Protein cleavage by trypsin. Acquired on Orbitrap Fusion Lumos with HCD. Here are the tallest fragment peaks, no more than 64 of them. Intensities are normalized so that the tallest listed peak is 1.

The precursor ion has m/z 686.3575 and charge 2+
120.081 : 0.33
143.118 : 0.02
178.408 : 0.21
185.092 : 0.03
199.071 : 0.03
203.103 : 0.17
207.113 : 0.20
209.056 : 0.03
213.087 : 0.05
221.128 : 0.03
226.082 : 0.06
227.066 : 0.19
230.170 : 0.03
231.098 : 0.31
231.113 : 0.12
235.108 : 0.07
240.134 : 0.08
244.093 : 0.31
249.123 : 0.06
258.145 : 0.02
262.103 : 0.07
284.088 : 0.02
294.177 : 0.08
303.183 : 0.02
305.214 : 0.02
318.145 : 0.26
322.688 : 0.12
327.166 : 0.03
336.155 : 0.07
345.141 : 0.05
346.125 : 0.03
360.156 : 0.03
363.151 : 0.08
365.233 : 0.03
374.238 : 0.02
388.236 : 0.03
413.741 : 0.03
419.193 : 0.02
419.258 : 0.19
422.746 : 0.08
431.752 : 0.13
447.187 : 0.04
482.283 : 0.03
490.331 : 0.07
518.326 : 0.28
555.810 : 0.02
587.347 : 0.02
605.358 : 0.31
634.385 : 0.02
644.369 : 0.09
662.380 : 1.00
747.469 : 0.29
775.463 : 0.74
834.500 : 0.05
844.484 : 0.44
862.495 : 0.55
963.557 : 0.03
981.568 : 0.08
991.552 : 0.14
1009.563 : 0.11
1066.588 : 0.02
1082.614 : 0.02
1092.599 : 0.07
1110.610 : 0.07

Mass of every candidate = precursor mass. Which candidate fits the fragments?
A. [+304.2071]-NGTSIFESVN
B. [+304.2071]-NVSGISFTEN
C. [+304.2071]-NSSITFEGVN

Choose B, [+304.2071]-NVSGISFTEN.

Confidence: 99%
Peak identities:
- 120.081: imm F
- 203.103: int(TE-CO)
- 207.113: int(SF-CO)
- 213.087: int(TE-H2O)
- 221.128: int(FT-CO)
- 231.098: int(TE)
- 231.113: int(FT-H2O)
- 235.108: int(SF)
- 240.134: int(SGI-H2O)
- 244.093: y2-H2O
- 249.123: int(FT)
- 258.145: int(SGI)
- 262.103: y2
- 305.214: intact tag
- 318.145: int(SFT-H2O)
- 336.155: int(SFT)
- 345.141: y3-H2O
- 346.125: y3-NH3
- 363.151: y3
- 419.258: b1
- 490.331: a2
- 518.326: b2
- 587.347: b3-H2O
- 605.358: b3
- 634.385: a4
- 644.369: b4-H2O
- 662.380: b4
- 747.469: a5
- 775.463: b5
- 834.500: a6
- 844.484: b6-H2O
- 862.495: b6
- 981.568: a7
- 991.552: b7-H2O
- 1009.563: b7
- 1082.614: a8
- 1092.599: b8-H2O
- 1110.610: b8